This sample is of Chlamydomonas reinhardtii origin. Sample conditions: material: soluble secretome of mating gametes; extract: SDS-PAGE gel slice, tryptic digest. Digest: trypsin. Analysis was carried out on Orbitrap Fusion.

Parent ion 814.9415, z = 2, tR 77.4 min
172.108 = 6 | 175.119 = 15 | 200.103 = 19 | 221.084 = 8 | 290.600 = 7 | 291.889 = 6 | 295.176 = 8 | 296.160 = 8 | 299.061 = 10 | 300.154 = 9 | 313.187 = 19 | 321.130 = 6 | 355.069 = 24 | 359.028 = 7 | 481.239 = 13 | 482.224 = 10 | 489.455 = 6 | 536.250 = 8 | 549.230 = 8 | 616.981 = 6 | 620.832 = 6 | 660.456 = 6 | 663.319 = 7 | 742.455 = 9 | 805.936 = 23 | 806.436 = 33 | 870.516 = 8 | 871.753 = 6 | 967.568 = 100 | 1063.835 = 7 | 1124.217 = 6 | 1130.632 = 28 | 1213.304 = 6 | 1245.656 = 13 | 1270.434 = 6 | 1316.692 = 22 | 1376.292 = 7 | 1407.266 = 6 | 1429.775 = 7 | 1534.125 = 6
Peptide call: QAIADYPQANAVLVR
Probability correct: 99%
Modified residues: none | Monoisotopic mass: 1627.8682 Da | Bond coverage: 8 of 14 | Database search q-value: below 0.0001 | Protein: Probable bifunctional methylthioribulose-1-phosphate dehydratase/enolase-phosphatase E1 (CHLRE_01g016528v5, A0A2K3E5R9) | Precursor neutral mass: 1627.868 Da | Order not fixed by the main ion series: Q1-A2, A9-V14
Annotated peaks:
a2	172.11
y1	175.12
b2	200.10
b3-H2O	295.18
b3-NH3	296.16
internal IAD	300.15
b3	313.19
b5-H2O	481.24
b5-NH3	482.22
y7	742.46
precursor-H2O²⁺	805.94
precursor-H2O²⁺ M+1	806.44
y8	870.52
y9	967.57
y10	1130.63
y11	1245.66
y12	1316.69
y13	1429.78